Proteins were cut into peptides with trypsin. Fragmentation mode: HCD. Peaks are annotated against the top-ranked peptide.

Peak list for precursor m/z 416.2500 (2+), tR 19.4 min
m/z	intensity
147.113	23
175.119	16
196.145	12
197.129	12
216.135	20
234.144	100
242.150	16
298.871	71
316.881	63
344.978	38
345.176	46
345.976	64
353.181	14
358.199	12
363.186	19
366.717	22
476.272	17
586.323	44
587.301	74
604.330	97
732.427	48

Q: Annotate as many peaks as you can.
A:
y1 +K	147.113
y2 +S	234.144
y3 +E	363.186
y4 +I	476.272
y5 +Q	604.330
y6 +K	732.427
y6²⁺	366.717
y2-H2O	216.135
y3-H2O	345.176
y5-H2O	586.323
y5-NH3	587.301
y6-NH3²⁺	358.199
internal-QI	242.150

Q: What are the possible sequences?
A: VKQIESK (confident, 99%)

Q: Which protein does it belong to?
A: Thioredoxin (TXN, O97508), residues 2 to 8.